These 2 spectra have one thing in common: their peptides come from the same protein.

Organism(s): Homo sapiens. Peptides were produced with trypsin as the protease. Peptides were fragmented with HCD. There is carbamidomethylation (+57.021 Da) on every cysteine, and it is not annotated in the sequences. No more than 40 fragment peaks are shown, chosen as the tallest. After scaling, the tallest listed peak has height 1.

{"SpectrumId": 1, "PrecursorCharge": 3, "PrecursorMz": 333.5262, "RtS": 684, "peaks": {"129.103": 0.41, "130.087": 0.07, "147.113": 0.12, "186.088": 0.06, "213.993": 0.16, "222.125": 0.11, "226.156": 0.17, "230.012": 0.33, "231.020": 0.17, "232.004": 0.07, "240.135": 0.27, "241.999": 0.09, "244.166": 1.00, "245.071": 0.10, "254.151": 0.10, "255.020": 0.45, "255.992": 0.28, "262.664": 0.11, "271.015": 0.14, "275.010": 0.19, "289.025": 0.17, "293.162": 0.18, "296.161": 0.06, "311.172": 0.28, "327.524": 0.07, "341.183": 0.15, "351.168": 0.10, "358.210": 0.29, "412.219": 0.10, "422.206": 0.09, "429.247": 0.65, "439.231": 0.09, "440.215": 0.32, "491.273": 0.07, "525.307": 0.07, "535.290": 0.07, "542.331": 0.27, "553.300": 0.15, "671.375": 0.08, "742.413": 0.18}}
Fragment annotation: y1-H2O at 129.103, y1-NH3 at 130.087, y1 at 147.113, int. AN at 186.088, y2-H2O at 226.156, b2-NH3 at 240.135, y2 at 244.166, b3-NH3 at 311.172, precursor-H2O(3+) at 327.524, y3-NH3 at 341.183, y3 at 358.210, y4-NH3 at 412.219, y4 at 429.247, b4-H2O at 439.231, b4-NH3 at 440.215, y5-NH3 at 525.307, y5 at 542.331, b5-NH3 at 553.300, y6 at 671.375, y7 at 742.413
Hits:
* QKAELANPK, secure, 99%

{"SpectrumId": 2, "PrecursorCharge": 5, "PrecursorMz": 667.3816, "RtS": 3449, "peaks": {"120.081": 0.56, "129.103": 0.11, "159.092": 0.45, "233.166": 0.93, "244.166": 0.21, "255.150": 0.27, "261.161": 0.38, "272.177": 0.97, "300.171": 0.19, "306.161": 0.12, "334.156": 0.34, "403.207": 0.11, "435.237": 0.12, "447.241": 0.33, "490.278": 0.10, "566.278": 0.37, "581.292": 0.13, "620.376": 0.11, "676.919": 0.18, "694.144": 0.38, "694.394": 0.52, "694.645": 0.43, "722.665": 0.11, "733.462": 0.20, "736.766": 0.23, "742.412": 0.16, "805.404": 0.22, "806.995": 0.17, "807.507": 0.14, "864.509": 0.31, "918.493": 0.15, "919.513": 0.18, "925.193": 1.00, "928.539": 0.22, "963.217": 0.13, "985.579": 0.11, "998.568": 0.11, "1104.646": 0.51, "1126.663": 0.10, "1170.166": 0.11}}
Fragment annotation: imm F at 120.081, y1-H2O at 129.103, imm W at 159.092, a2 at 233.166, y2 at 244.166, b2 at 261.161, int. WI-CO at 272.177, int. WI at 300.171, int. FW-CO at 306.161, int. FW at 334.156, int. PLSH at 435.237, b3 at 447.241, int. PLSHM at 566.278, y11(2+) at 620.376, y12(2+) at 676.919, y13(2+) at 733.462, y20(3+) at 736.766, y7 at 742.412, y14(2+) at 806.995, y15(2+) at 864.509, y25(3+) at 925.193, y16(2+) at 928.539, y9 at 998.568, y20(2+) at 1104.646, y10 at 1126.663, y21(2+) at 1170.166
Hits:
* IFWIPLSHMPAALQDFLLLKQKAELANPK, secure, 99%

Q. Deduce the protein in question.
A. Dehydrogenase/reductase SDR family member 9 (DHRS9, Q9BPW9).

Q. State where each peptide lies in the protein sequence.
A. IFWIPLSHMPAALQDFLLLKQKAELANPK (289-317), QKAELANPK (309-317).

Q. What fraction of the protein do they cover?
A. A total of 29 of 319 residues (9%).